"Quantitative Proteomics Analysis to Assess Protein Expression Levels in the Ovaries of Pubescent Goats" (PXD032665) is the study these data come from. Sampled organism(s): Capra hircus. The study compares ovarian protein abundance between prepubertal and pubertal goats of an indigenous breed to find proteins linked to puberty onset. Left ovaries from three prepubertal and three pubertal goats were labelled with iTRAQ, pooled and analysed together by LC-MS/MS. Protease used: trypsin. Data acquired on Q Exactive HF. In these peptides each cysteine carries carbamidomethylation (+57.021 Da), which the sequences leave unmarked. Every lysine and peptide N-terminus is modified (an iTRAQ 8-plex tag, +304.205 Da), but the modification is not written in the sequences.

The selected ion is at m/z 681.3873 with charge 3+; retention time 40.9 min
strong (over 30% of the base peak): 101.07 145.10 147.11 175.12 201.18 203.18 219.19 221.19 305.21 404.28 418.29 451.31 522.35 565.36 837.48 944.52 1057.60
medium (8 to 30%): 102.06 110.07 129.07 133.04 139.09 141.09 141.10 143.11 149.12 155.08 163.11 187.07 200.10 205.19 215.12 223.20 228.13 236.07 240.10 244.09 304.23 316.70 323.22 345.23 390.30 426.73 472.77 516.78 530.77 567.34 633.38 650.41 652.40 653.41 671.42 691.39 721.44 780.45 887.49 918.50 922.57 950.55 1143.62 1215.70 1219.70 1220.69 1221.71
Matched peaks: 451.31 = y1, 522.35 = y2, 650.41 = y3, 721.44 = y4, 418.29 = b1, 565.36 = b2, 652.40 = b3, 780.45 = b4, 837.48 = b5, 950.55 = b6, 633.38 = y3-NH3, 390.30 = a1, 228.13 = int GIG, 244.09 = int GGE, 101.07 = Q immonium, 102.06 = E immonium
Likeliest peptide: LFSQGIGGEQAQAK - high
Mods: only the fixed ones | Molecular formula: C76[13C]14H148N24[15N]2O27 | Precursor error: -0.8 ppm | Matched intensity: 30% | Bonds covered: 10 of 13 | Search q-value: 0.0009 | Order not shown by the fragments: G7-Q10